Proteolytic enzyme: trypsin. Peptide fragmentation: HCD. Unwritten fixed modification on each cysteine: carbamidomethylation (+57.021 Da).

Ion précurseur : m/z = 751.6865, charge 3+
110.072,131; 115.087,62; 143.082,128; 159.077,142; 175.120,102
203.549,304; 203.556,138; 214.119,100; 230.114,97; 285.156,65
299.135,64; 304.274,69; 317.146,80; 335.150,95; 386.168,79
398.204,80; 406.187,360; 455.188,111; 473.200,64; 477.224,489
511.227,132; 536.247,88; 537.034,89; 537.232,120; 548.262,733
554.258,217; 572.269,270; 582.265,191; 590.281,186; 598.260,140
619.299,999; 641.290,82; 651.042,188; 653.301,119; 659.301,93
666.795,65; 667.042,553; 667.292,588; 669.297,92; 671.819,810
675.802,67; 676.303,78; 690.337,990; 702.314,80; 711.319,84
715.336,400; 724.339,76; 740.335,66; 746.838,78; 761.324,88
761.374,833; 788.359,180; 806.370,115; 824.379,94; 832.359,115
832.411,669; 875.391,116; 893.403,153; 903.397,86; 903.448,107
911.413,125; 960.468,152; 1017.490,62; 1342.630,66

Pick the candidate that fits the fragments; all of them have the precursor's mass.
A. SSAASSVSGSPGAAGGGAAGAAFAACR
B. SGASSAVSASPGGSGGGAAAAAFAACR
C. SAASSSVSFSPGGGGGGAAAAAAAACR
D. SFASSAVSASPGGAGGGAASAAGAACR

C, namely SAASSSVSFSPGGGGGGAAAAAAAACR. Looking at matched b and y ions, we get 6 for A, 6 for B, 21 for C and 4 for D.

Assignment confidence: 99%
Annotation:
ion	m/z
y1	175.120
y2	335.150
y3	406.187
y4	477.224
y5	548.262
y6	619.299
y7	690.337
y8	761.374
y9	832.411
y10	903.448
y11	960.468
y12	1017.490
y17	1342.630
y17++	671.819
y18++	715.336
b2	159.077
b3	230.114
b4	317.146
b7	590.281
b9	824.379
b10	911.413
b4-H2O	299.135
b5-H2O	386.168
b6-H2O	473.200
b7-H2O	572.269
b8-H2O	659.301
b9-H2O	806.370
b10-H2O	893.403
internal AA-CO	115.087
internal AA	143.082
internal AAA	214.119
internal AAAA	285.156